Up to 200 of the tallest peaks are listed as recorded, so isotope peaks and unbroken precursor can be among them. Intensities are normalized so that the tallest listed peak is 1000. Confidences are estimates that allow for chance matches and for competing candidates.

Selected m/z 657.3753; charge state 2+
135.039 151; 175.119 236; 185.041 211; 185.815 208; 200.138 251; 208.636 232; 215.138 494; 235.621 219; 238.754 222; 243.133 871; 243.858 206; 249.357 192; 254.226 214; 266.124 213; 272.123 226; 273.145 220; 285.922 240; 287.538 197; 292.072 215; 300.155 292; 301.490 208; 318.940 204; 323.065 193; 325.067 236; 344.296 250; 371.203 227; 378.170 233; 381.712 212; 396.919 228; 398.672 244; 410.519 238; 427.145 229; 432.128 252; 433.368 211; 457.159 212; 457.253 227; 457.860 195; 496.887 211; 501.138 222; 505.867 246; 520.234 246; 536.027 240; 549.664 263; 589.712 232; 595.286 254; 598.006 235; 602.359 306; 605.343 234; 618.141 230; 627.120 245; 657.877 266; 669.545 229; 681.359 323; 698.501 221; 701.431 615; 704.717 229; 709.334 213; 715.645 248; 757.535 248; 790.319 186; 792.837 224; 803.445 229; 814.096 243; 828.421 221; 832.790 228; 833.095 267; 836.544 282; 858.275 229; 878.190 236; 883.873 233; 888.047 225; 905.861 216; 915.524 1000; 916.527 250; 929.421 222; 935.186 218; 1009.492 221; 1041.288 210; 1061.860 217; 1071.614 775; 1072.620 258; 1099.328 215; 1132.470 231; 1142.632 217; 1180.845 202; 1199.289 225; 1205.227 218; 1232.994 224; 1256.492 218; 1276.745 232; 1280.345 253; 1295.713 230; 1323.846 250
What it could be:
#1 LEGVDVVINTVR: very strong
Calculated mass: 1312.7351 Da
Share of listed intensity explained: 21%
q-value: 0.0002
Protein's organism: Chlamydomonas reinhardtii
Stretches of unproven order: L1-E2, D5-V6, I8-V11
Peak annotations: y1 = 175.119; y5 = 602.359; y6 = 701.431; y8 = 915.524; y10 = 1071.614; b2 = 243.133; b3 = 300.155; a2 = 215.138; y8 13C = 916.527; y10 13C = 1072.620

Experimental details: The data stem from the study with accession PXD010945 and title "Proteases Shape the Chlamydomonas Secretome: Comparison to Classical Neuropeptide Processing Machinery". The sample analysed here came from Chlamydomonas reinhardtii. Conditions of this sample: material: soluble secretome of mating gametes; extract: SDS-PAGE gel slice, tryptic digest. Digestion of the proteins employed trypsin. Analysis was carried out on Orbitrap Fusion.